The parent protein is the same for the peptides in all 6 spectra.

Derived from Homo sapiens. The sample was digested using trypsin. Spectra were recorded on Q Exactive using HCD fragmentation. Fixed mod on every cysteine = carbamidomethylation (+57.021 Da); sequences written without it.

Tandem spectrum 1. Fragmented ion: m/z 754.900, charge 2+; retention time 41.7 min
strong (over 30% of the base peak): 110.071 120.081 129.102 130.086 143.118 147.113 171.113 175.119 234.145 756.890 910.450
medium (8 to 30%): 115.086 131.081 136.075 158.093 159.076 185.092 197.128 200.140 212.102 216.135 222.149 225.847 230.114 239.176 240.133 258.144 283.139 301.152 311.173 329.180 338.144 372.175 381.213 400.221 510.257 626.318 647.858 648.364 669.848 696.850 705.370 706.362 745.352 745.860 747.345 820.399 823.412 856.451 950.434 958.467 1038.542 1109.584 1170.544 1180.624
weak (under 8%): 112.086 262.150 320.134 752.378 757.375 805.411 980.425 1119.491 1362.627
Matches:
1) VASAAAKSALEEFSK	confident, 99%
Peak identities:
* 147.113 = y1
* 234.145 = y2
* 381.213 = y3
* 510.257 = y4
* 752.378 = y6
* 823.412 = y7
* 910.450 = y8
* 1038.542 = y9
* 1109.584 = y10
* 1180.624 = y11
* 669.848 = y13++
* 705.370 = y14++
* 171.113 = b2
* 258.144 = b3
* 329.180 = b4
* 400.221 = b5
* 129.102 = y1-H2O
* 130.086 = y1-NH3
* 216.135 = y2-H2O
* 805.411 = y7-H2O
* 696.850 = y14-NH3++
* 240.133 = b3-H2O
* 311.173 = b4-H2O
* 143.118 = a2
* 131.081 = int. AS-CO
* 159.076 = int. AS
* 200.140 = int. AK
* 212.102 = int. ASA-H2O
* 230.114 = int. ASA
* 301.152 = int. ASAA
* 372.175 = int. LEE
* 120.081 = imm. F

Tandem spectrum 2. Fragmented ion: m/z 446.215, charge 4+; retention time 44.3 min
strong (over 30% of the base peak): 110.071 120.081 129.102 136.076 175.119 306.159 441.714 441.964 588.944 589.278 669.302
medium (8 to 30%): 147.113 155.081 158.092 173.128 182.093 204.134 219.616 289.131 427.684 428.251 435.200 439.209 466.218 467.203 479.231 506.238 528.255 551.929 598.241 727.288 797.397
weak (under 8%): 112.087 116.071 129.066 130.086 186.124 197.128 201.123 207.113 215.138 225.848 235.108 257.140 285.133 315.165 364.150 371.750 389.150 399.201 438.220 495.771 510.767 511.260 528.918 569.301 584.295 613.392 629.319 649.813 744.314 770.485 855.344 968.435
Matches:
1) QAFHMEQLKYAEMR	confident, 99%
Peak identities:
* 175.119 = y1
* 306.159 = y2
* 435.200 = y3
* 506.238 = y4
* 669.302 = y5
* 797.397 = y6
* 399.201 = y6++
* 584.295 = y9++
* 649.813 = y10++
* 479.231 = y11+++
* 528.255 = y12+++
* 551.929 = y13+++
* 744.314 = b6
* 158.092 = y1-NH3
* 289.131 = y2-NH3
* 510.767 = y8-H2O++
* 511.260 = y8-NH3++
* 182.093 = b2-H2O
* 466.218 = b4-H2O
* 467.203 = b4-NH3
* 598.241 = b5-NH3
* 727.288 = b6-NH3
* 364.150 = b6-NH3++
* 855.344 = b7-NH3
* 427.684 = b7-H2O++
* 968.435 = b8-NH3
* 441.714 = p-H2O++++
* 441.964 = p-NH3++++
* 207.113 = int. YA-CO
* 235.108 = int. YA
* 257.140 = int. FH-CO
* 285.133 = int. FH
* 389.150 = int. MEQ
* 110.071 = imm. H
* 112.087 = imm. R-NH3
* 120.081 = imm. F
* 136.076 = imm. Y

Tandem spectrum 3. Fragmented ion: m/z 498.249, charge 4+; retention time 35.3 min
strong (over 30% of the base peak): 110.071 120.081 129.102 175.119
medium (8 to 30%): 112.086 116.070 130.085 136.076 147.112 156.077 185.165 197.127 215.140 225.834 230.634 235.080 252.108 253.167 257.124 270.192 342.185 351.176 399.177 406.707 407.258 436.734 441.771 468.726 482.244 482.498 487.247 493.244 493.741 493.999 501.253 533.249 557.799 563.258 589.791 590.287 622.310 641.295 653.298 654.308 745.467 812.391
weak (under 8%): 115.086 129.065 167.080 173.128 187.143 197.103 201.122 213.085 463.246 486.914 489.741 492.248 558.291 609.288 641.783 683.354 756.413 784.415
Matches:
1) LRHFEELETIM[Oxidation]DRER	confident, 99%
Peak identities:
* 175.119 = y1
* 230.634 = y3++
* 468.726 = y7++
* 533.249 = y8++
* 589.791 = y9++
* 654.308 = y10++
* 270.192 = b2
* 407.258 = b3
* 683.354 = b5
* 342.185 = b5++
* 812.391 = b6
* 406.707 = b6++
* 463.246 = b7++
* 436.734 = y7-CH4SO++
* 501.253 = y8-CH4SO++
* 253.167 = b2-NH3
* 493.741 = p-H2O++++
* 493.999 = p-NH3++++
* 187.143 = int. TI-CO
* 197.127 = int. TI-H2O
* 215.140 = int. TI
* 110.071 = imm. H
* 112.086 = imm. R-NH3
* 120.081 = imm. F
* 590.287 = y9++ 13C

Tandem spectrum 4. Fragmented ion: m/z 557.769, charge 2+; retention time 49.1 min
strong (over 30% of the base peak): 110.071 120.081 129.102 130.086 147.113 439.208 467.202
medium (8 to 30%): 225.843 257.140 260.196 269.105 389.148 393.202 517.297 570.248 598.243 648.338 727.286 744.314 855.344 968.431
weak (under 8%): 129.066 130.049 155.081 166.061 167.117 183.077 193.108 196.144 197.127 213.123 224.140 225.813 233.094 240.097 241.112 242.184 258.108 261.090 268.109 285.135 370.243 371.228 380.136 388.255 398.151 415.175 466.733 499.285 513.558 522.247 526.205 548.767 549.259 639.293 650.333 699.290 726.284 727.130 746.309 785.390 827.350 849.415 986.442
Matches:
1) [Gln->pyro-Glu]-QAFHMEQLK	confident, 99%
Peak identities:
* 147.113 = y1
* 260.196 = y2
* 388.255 = y3
* 517.297 = y4
* 648.338 = y5
* 785.390 = y6
* 393.202 = y6++
* 466.733 = y7++
* 183.077 = b2
* 467.202 = b4
* 598.243 = b5
* 727.286 = b6
* 855.344 = b7
* 968.431 = b8
* 129.102 = y1-H2O
* 130.086 = y1-NH3
* 242.184 = y2-H2O
* 370.243 = y3-H2O
* 371.228 = y3-NH3
* 499.285 = y4-H2O
* 155.081 = a2
* 439.208 = a4
* 570.248 = a5
* 699.290 = a6
* 827.350 = a7
* 548.767 = p-H2O++
* 549.259 = p-NH3++
* 233.094 = int. ME-CO
* 240.097 = int. EQ-H2O
* 241.112 = int. HM-CO
* 257.140 = int. FH-CO
* 258.108 = int. EQ
* 261.090 = int. ME
* 269.105 = int. HM
* 285.135 = int. FH
* 380.136 = int. HME-H2O
* 389.148 = int. MEQ
* 398.151 = int. HME
* 526.205 = int. HMEQ
* 110.071 = imm. H
* 120.081 = imm. F

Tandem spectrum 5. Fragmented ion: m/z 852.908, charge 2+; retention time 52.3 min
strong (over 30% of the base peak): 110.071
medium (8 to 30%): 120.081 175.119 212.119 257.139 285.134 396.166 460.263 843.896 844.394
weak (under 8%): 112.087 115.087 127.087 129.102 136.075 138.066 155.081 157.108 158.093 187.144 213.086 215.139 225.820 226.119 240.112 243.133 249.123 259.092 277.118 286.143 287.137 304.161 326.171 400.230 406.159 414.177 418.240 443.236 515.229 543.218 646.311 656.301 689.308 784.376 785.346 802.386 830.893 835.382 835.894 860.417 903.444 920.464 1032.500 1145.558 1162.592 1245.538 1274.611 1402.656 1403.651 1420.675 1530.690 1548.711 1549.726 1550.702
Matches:
1) HFEELETIMDRER	probable, 90%
Peak identities:
* 175.119 = y1
* 304.161 = y2
* 460.263 = y3
* 920.464 = y7
* 1162.592 = y9
* 646.311 = y10++
* 1420.675 = y11
* 784.376 = y12++
* 285.134 = b2
* 414.177 = b3
* 543.218 = b4
* 656.301 = b5
* 785.346 = b6
* 1245.538 = b10
* 1530.690 = b12
* 157.108 = y1-H2O
* 158.093 = y1-NH3
* 287.137 = y2-NH3
* 443.236 = y3-NH3
* 689.308 = y5-NH3
* 802.386 = y6-NH3
* 903.444 = y7-NH3
* 1145.558 = y9-NH3
* 1274.611 = y10-NH3
* 1402.656 = y11-H2O
* 1403.651 = y11-NH3
* 1549.726 = y12-H2O
* 1550.702 = y12-NH3
* 396.166 = b3-H2O
* 257.139 = a2
* 843.896 = p-H2O++
* 844.394 = p-NH3++
* 187.144 = int. TI-CO
* 215.139 = int. TI
* 243.133 = int. EL
* 249.123 = int. FE-CO
* 259.092 = int. EE
* 277.118 = int. FE
* 406.159 = int. FEE
* 110.071 = imm. H
* 112.087 = imm. R-NH3
* 120.081 = imm. F

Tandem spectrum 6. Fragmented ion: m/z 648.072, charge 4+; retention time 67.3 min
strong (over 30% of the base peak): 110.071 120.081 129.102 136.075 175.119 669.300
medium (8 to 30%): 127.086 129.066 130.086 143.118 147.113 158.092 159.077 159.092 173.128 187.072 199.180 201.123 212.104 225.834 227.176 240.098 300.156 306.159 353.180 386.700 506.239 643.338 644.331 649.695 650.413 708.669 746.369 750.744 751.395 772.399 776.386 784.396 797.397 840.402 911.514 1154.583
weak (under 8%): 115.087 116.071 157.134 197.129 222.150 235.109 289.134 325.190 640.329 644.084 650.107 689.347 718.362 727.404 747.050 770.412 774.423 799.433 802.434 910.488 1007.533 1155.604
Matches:
1) [Gln->pyro-Glu]-QQLLADRQAFHMEQLKYAEMR	confident, 99%
Peak identities:
* 175.119 = y1
* 306.159 = y2
* 506.239 = y4
* 669.300 = y5
* 797.397 = y6
* 910.488 = y7
* 708.669 = y17+++
* 746.369 = y18+++
* 240.098 = b2
* 353.180 = b3
* 1007.533 = b9
* 1154.583 = b10
* 840.402 = b14++
* 158.092 = y1-NH3
* 289.134 = y2-NH3
* 212.104 = a2
* 325.190 = a3
* 159.077 = int. AD-CO
* 187.072 = int. AD
* 199.180 = int. LL-CO
* 227.176 = int. LL
* 235.109 = int. YA
* 300.156 = int. LAD
* 110.071 = imm. H
* 120.081 = imm. F
* 136.075 = imm. Y

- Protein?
  SWI/SNF complex subunit SMARCC2 (SMARCC2, Q8TAQ2).

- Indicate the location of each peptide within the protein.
  VASAAAKSALEEFSK (688-702), LRHFEELETIMDRER (903-917), HFEELETIMDRER (905-917), QQLLADRQAFHMEQLKYAEMR (925-945), QAFHMEQLK (932-940), QAFHMEQLKYAEMR (932-945).

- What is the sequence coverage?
  4% of the sequence (51 out of 1214 residues).